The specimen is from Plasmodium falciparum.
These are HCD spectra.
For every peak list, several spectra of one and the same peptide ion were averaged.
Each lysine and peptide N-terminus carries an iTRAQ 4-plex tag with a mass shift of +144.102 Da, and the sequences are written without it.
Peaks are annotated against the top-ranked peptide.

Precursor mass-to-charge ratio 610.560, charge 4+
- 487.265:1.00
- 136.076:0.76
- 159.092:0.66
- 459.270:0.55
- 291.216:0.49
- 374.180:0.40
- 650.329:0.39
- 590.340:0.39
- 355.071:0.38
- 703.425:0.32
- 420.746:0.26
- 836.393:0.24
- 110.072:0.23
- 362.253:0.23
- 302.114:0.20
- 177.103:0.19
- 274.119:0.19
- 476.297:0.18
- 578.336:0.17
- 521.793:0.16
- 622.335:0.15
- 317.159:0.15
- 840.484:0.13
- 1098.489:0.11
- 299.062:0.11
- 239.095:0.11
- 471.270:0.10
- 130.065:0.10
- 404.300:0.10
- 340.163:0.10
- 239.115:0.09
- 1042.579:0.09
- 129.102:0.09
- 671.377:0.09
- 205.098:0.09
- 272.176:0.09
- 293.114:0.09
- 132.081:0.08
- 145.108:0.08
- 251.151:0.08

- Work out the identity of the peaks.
  m/z 487.265: b4
m/z 136.076: Y immonium
m/z 159.092: W immonium
m/z 459.270: y3-NH3
m/z 291.216: y1
m/z 374.180: b3
m/z 650.329: b5
m/z 590.340: y4
m/z 703.425: y5
m/z 420.746: y6^2
m/z 836.393: b7
m/z 110.072: H immonium
m/z 362.253: y2
m/z 302.114: internal-DW
m/z 177.103: internal-GF-CO
m/z 274.119: internal-DW-CO
m/z 476.297: y3
m/z 578.336: y9^2
m/z 521.793: y8^2
m/z 622.335: a5
m/z 317.159: b2
m/z 840.484: y6
m/z 1098.489: b9
m/z 471.270: y7^2
m/z 340.163: internal-TTH
m/z 239.115: internal-TH
m/z 1042.579: y8
m/z 671.377: y10^2
m/z 205.098: internal-GF
m/z 293.114: internal-YE
m/z 145.108: tag ion
m/z 251.151: internal-HL

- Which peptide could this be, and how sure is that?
    GDGLYEGFDWLTTHLNNAK, probability 0.99

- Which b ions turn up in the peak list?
  b2, b3, b4, b5, b7 and b9.